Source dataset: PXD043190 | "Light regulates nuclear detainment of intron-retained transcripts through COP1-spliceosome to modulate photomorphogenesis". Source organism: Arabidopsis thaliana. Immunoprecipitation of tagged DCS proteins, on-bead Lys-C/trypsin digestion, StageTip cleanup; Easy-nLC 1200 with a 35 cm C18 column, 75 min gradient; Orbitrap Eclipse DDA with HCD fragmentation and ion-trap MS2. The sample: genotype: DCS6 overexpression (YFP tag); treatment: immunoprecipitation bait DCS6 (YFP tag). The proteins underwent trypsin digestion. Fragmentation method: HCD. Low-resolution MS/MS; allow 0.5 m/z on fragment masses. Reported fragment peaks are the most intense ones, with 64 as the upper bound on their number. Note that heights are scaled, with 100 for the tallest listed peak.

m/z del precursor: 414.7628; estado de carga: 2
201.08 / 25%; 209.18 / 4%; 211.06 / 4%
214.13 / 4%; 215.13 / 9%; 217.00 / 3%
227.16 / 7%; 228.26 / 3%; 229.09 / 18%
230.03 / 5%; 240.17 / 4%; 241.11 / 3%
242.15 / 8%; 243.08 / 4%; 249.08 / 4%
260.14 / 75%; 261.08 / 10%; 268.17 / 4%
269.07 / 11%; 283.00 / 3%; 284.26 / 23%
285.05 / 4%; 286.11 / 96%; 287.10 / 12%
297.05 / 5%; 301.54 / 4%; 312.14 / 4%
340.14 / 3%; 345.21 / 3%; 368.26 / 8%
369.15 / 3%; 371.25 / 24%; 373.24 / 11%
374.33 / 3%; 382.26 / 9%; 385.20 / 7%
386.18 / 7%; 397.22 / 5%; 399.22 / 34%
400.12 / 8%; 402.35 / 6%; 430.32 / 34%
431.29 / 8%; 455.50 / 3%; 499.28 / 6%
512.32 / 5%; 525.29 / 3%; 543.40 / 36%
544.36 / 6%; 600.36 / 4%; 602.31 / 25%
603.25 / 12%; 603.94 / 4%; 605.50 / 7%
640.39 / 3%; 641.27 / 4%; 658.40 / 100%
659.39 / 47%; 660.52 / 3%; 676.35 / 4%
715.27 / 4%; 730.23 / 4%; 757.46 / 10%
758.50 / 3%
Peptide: IDGIGLIK, 0.80 or LGDLVLAK, 0.15
The evidence is split between these peptides.
Neutral mass: 827.511 Da
Marked peaks under the best match: b3 286.11, y2 260.14, y5 543.40, b4 399.22, y4 430.32, a2 201.08, a4 371.25, b2 229.09, b3-NH3 269.07, y3 373.24, y2-H2O 242.15, y4 M+1 431.29, b4 M+1 400.12, y5 M+1 544.36, b3-H2O 268.17, b2-H2O 211.06, y6 600.36, y3 M+1 374.33